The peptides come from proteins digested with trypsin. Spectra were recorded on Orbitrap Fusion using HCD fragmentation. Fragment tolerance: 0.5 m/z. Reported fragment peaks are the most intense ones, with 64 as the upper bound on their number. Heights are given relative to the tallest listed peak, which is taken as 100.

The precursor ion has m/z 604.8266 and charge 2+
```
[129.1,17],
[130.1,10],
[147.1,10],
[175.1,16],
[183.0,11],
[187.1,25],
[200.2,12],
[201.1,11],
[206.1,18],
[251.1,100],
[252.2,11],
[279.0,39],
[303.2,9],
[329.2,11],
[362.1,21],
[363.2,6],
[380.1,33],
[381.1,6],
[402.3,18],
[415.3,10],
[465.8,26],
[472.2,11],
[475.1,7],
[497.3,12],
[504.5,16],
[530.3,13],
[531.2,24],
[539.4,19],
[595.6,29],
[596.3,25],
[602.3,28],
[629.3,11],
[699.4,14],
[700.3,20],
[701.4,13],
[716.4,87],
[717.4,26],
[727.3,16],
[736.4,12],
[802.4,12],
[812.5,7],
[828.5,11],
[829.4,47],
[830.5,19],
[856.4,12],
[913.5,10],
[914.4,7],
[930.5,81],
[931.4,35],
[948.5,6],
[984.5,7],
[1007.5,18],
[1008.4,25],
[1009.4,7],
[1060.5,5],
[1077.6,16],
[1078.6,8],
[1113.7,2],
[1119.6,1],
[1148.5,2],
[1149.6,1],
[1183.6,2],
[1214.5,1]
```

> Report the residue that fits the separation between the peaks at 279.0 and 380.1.
They sit 101.1 apart, and that matches threonine (T) (residue mass 101.0).

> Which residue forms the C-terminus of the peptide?
Lysine (K)

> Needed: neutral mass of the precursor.
1207.639 Da, where the mass equals 2 times (m/z − 1.00728).

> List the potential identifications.
1. MFTINAEVRK (99%)

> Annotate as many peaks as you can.
129.1 is y1-H2O, 147.1 is y1, 251.1 is a2, 279.0 is b2, 303.2 is y2, 362.1 is b3-H2O, 363.2 is b3-H2O iso1, 380.1 is b3, 381.1 is b3 iso1, 402.3 is y3, 415.3 is y7++, 465.8 is y8++, 475.1 is b4-H2O, 531.2 is y4, 539.4 is y9++, 595.6 is p-H2O++, 602.3 is y5, 699.4 is y6-NH3, 716.4 is y6, 717.4 is y6 iso1, 812.5 is y7-NH3, 829.4 is y7, 830.5 is y7 iso1, 913.5 is y8-NH3, 914.4 is y8-NH3 iso1, 930.5 is y8, 931.4 is y8 iso1, 1060.5 is y9-NH3, 1077.6 is y9, 1078.6 is y9 iso1

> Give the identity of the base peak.
The peak at m/z 251.1 comes from a2, that is, the first 2 residues (MF), charge 1+, minus CO.

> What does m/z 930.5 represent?
Ion y8 is the peak at m/z 930.5: the last 8 residues (TINAEVRK), charge 1+.

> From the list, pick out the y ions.
y1, y2, y3, y4, y5, y6, y7, y8 and y9.

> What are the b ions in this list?
b2 and b3.